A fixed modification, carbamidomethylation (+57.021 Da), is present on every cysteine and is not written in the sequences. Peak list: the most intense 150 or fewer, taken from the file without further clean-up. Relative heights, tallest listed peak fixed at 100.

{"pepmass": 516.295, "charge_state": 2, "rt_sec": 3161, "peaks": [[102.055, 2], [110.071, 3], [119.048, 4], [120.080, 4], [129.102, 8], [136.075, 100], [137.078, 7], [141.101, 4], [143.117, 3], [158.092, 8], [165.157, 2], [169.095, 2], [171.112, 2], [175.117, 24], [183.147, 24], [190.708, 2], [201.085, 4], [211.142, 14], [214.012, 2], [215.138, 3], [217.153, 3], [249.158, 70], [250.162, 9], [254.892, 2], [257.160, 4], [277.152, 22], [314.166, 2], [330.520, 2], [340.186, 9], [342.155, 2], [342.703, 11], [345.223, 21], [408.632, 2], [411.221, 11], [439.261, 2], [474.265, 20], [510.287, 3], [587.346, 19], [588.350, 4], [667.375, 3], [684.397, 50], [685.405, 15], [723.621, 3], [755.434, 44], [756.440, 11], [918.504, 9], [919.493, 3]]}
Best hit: LYAPLEAVR
Confidence: 99%
Modifications: none | Formula: C48H78N12O13 | Monoisotopic mass: 1030.5811 Da | Intensity explained: 92% | Bonds covered: 7 of 8 | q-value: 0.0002 | Protein match: Large ribosomal subunit protein uL1 (rplA, P48950) | Precursor neutral mass: 1030.575 Da | Residues whose order the peaks leave open: A7-V8
Fragment ions: 175.117 = y1 +R | 345.223 = y3 +AV | 474.265 = y4 +E | 587.346 = y5 +L | 684.397 = y6 +P | 342.703 = y6++ | 755.434 = y7 +A | 918.504 = y8 +Y | 277.152 = b2 +LY | 158.092 = y1-NH3 | 257.160 = y2-NH3 | 667.375 = y6-NH3 | 249.158 = a2 | 141.101 = internal-AP-CO | 143.117 = internal-AV-CO | 169.095 = internal-AP | 171.112 = internal-AV | 183.147 = internal-PL-CO | 201.085 = internal-EA | 211.142 = internal-PL | 314.166 = internal-LEA | 340.186 = internal-PLE | 411.221 = internal-APLE | 510.287 = internal-PLEAV | 102.055 = immonium E | 136.075 = immonium Y | 137.078 = immonium Y isotope | 250.162 = a2 isotope | 588.350 = y5 isotope | 685.405 = y6 isotope | 756.440 = y7 isotope

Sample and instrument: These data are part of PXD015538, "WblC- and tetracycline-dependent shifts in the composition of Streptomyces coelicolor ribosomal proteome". The sample under study is from Streptomyces coelicolor A3(2). YEME cultures treated with 0.25 µg/ml tetracycline for 2 h; 70S ribosomes purified by sucrose gradient, urea denatured, reduced, alkylated, trypsin digested, C18 cleaned; nanoLC C18 100 min gradient, Q Exactive HCD, label-free quantification in MaxQuant. Cleaved with trypsin. Instrument used: Q Exactive. Fragmentation used: HCD.